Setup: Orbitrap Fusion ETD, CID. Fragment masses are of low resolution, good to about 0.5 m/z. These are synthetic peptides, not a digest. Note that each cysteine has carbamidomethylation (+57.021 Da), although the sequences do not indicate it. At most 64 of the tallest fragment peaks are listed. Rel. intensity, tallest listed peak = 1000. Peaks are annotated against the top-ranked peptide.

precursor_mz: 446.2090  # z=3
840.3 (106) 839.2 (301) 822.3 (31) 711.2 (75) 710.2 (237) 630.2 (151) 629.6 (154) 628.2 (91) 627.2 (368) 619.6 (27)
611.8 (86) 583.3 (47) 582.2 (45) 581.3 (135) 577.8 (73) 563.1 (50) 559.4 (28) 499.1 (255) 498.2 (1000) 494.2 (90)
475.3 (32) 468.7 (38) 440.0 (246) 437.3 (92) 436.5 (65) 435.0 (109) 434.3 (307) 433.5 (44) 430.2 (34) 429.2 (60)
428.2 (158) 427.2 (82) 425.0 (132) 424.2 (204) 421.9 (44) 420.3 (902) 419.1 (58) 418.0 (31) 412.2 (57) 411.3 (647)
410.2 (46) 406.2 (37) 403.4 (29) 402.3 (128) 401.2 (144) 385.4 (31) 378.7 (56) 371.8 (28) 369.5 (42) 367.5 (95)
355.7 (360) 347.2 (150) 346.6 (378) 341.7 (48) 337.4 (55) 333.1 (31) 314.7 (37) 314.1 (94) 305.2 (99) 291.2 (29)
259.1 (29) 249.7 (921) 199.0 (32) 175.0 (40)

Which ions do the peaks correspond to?
y1 = 175.0, y3 = 401.2, y4 = 498.2, y4^2+ = 249.7, y5 = 627.2, y5^2+ = 314.1, y6^2+ = 378.7, b4 = 494.2, b5 = 581.3, b5^2+ = 291.2, b6 = 710.2, b6^2+ = 355.7, b7 = 839.2, b7^2+ = 420.3, b8^2+ = 468.7, y5-H2O^2+ = 305.2, b5-H2O = 563.1, b6-H2O^2+ = 346.6, b7-NH3 = 822.3, b7-H2O^2+ = 411.3, y4 iso1 = 499.1, b5 iso1 = 582.2, y5 iso1 = 628.2, b6 iso1 = 711.2, b7 iso1 = 840.3

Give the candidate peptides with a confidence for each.
HLENSEEPPER - 99%

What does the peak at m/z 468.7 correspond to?
m/z 468.7 is due to b8^2+, that is, the first 8 residues (HLENSEEP), charge 2+.

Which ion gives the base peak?
The identity of the m/z 498.2 peak is y4: the last 4 residues (PPER), charge 1+.

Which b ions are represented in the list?
b4, b5, b6, b7 and b8.